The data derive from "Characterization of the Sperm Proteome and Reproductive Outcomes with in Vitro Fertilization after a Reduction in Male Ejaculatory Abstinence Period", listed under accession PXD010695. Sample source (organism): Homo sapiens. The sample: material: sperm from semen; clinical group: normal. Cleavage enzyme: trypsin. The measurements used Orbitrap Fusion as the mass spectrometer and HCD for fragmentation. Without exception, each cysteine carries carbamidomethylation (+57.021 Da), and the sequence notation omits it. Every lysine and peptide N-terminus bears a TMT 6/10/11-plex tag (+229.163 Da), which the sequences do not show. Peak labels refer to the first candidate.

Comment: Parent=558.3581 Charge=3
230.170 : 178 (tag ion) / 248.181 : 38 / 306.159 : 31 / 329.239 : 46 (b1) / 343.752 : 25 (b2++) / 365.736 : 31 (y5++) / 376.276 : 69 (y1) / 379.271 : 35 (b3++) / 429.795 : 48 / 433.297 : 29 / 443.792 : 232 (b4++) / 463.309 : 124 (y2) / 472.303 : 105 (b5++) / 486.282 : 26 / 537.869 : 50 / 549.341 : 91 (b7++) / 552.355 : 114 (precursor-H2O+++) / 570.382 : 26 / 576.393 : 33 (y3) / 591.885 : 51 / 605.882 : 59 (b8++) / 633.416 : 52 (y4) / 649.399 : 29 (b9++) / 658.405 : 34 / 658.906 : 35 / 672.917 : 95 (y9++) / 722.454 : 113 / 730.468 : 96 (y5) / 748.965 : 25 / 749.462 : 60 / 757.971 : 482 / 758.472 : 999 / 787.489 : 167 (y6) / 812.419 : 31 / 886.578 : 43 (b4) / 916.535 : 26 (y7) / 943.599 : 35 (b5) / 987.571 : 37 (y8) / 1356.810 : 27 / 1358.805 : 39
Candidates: {"VKAEGPGLSK": "99%"}
Modifications: only the fixed ones
Elemental formula: C67[13C]12H136N15[15N]3O20
Monoisotopic mass: 1672.0492 Da
Cleavages seen: 9 of 9
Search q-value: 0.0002
Species: Homo sapiens
Stretches of unproven order: none